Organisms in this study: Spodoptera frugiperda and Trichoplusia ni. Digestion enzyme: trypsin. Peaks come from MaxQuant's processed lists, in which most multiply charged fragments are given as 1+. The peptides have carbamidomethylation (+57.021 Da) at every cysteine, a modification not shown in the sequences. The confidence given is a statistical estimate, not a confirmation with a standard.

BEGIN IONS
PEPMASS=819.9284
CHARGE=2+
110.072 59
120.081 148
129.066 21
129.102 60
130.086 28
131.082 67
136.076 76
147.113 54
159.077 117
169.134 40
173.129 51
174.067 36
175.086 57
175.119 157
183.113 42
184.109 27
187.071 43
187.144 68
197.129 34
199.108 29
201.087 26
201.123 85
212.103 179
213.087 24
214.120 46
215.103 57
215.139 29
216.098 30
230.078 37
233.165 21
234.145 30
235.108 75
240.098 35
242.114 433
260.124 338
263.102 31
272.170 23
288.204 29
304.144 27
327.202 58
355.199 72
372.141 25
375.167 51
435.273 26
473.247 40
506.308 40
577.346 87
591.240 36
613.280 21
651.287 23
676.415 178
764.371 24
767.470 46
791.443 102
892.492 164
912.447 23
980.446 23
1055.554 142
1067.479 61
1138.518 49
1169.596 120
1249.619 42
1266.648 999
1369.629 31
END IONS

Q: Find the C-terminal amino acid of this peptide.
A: R = arginine.

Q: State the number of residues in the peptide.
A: It has 15 residues.

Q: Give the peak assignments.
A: 120.08 Imm-F, 131.08 a2, 136.08 Imm-Y, 159.08 b2, 175.12 y1, 184.11 int PN-CO, 187.14 int TL-CO, 197.13 int TL-H2O, 212.10 int PN, 215.10 int DV, 215.14 int TL, 242.11 b3-H2O, 260.12 b3, 288.20 y2, 355.20 b4-H2O, 375.17 int PNY, 435.27 y3, 506.31 y4, 577.35 y5, 591.24 int PNYTD, 676.42 y6, 791.44 y7, 892.49 y8, 1055.55 y9, 1169.60 y10, 1249.62 y11-NH3, 1266.65 y11

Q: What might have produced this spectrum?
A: SATLPNYTDVAAFLR (near certain)

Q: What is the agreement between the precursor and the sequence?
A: Referenced to the computed m/z of 819.9279, the error is +0.6 ppm.

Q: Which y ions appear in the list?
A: y1, y2, y3, y4, y5, y6, y7, y8, y9, y10 and y11.

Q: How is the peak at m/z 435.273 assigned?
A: The peak at m/z 435.273 comes from y3, that is, the last 3 residues (FLR), charge 1+.

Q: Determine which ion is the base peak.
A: The ion y11 accounts for m/z 1266.648: the last 11 residues (PNYTDVAAFLR), charge 1+.